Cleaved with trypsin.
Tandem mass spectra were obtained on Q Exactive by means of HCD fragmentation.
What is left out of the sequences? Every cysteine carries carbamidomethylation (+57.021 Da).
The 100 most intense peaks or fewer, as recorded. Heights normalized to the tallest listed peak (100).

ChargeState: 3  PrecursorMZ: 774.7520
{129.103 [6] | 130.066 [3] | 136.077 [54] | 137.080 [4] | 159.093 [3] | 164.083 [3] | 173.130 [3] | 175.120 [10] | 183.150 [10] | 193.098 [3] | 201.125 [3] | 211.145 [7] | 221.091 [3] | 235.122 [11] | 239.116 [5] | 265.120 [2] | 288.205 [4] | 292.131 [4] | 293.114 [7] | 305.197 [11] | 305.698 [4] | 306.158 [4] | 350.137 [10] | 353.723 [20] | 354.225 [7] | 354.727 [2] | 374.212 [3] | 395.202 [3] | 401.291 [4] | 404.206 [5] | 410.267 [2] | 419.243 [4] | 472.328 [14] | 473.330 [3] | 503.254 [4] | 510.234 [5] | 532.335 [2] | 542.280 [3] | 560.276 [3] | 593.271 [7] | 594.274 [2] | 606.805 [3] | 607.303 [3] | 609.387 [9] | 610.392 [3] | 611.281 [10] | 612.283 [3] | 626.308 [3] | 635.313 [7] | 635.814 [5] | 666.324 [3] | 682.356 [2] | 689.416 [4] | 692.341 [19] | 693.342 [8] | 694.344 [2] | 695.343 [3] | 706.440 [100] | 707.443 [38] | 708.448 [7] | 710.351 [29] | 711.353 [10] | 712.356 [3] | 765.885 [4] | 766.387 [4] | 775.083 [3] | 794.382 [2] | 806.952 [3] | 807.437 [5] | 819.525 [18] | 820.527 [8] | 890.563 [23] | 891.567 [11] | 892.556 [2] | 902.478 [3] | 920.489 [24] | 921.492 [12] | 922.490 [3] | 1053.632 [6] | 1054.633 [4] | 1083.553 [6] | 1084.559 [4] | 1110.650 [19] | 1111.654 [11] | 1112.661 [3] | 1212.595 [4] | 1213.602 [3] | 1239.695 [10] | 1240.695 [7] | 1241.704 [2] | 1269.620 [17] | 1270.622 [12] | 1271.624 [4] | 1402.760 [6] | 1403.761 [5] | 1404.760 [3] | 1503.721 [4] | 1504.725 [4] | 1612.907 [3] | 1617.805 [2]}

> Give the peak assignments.
  175.120 y1+
  288.205 y2+
  401.291 y3+
  472.328 y4+
  609.387 y5+
  305.197 y5++
  706.440 y6+
  353.723 y6++
  819.525 y7+
  410.267 y7++
  890.563 y8+
  1053.632 y9+
  1110.650 y10+
  1239.695 y11+
  1402.760 y12+
  1612.907 y14+
  806.952 y14++
  510.234 b5+
  611.281 b6+
  710.351 b7+
  404.206 b8++
  920.489 b9+
  1083.553 b10+
  542.280 b10++
  1212.595 b11+
  606.805 b11++
  1269.620 b12+
  635.313 b12++
  1503.721 b14+
  689.416 y6-NH3+
  593.271 b6-H2O+
  692.341 b7-H2O+
  395.202 b8-H2O++
  902.478 b9-H2O+
  626.308 b12-H2O++
  682.356 a7+
  173.130 internal VT-CO
  183.150 internal PI-CO
  201.125 internal VT
  211.145 internal PI
  235.122 internal PH
  239.116 internal TH
  265.120 internal YE-CO
  292.131 internal GYA
  293.114 internal YE
  306.158 internal PHA
  350.137 internal YEG
  374.212 internal PIY
  419.243 internal ALPH
  503.254 internal PIYE
  560.276 internal PIYEG
  136.077 immonium Y
  137.080 immonium Y isotope
  305.698 y5++ isotope
  354.225 y6++ isotope
  354.727 y6++ 2nd isotope
  473.330 y4+ isotope
  594.274 b6-H2O+ isotope
  607.303 b11++ isotope
  610.392 y5+ isotope
  612.283 b6+ isotope
  635.814 b12++ isotope
  693.342 b7-H2O+ isotope
  694.344 b7-H2O+ 2nd isotope
  707.443 y6+ isotope
  708.448 y6+ 2nd isotope
  711.353 b7+ isotope
  712.356 b7+ 2nd isotope
  820.527 y7+ isotope
  891.567 y8+ isotope
  921.492 b9+ isotope
  922.490 b9+ 2nd isotope
  1054.633 y9+ isotope
  1084.559 b10+ isotope
  1111.654 y10+ isotope
  1112.661 y10+ 2nd isotope
  1213.602 b11+ isotope
  1240.695 y11+ isotope
  1241.704 y11+ 2nd isotope
  1270.622 b12+ isotope
  1271.624 b12+ 2nd isotope
  1403.761 y12+ isotope
  1404.760 y12+ 2nd isotope
  1504.725 b14+ isotope

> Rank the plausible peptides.
DGVTHTVPIYEGYALPHAILR (99%)

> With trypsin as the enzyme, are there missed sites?
No.

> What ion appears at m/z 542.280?
The annotation at m/z 542.280 is b10++, which stands for the first 10 residues (DGVTHTVPIY), charge 2+.